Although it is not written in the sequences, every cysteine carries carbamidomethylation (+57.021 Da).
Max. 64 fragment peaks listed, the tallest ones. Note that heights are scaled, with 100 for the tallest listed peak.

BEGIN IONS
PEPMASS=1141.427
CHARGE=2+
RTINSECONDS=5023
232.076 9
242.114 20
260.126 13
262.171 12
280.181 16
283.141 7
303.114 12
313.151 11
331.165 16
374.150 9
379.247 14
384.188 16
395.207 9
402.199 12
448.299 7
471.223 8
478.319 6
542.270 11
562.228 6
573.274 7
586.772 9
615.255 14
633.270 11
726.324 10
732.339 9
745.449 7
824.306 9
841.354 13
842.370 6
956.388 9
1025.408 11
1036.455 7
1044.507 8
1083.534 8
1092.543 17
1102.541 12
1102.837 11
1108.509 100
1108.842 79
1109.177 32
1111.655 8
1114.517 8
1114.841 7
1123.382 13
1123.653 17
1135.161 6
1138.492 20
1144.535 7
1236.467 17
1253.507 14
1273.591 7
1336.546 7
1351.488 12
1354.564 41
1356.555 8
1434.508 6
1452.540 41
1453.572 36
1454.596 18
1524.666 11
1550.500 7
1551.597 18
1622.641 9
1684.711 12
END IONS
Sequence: TSAAACAVTDLS[Phospho]DDS[Phospho]DFDEK[Label:2H(4)]
Assignment confidence: 0.99
Modifications: phosphorylation on S12, phosphorylation on S15 and a SILAC label on K20
Calculated monoisotopic mass: 2280.8320 Da
Bond coverage: 10 of 19
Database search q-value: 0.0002
Species: Homo sapiens
Order taken from the database: T1-A3, T9-D14, S15-D16, E19-K20
Interpreted peaks:
| m/z | ion |
|---|---|
| 280.181 | y2+ |
| 395.207 | y3+ |
| 542.270 | y4+ |
| 824.306 | y6+ |
| 1550.500 | y12+ |
| 260.126 | b3+ |
| 331.165 | b4+ |
| 402.199 | b5+ |
| 562.228 | b6+ |
| 633.270 | b7+ |
| 732.339 | b8+ |
| 262.171 | y2-H2O+ |
| 726.324 | y6-H3PO4+ |
| 841.354 | y7-H3PO4+ |
| 956.388 | y8-H3PO4+ |
| 1123.382 | y9-H3PO4+ |
| 1236.467 | y10-H3PO4+ |
| 1351.488 | y11-H3PO4+ |
| 1452.540 | y12-H3PO4+ |
| 1551.597 | y13-H3PO4+ |
| 1622.641 | y14-H3PO4+ |
| 242.114 | b3-H2O+ |
| 313.151 | b4-H2O+ |
| 384.188 | b5-H2O+ |
| 615.255 | b7-H2O+ |
| 303.114 | int. AAC |
| 374.150 | int. AAAC |

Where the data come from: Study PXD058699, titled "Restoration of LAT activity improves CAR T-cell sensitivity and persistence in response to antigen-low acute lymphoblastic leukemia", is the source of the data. Species: Homo sapiens. Proteolytic enzyme: trypsin. Precursors were fragmented using HCD; instrument: Q Exactive HF-X.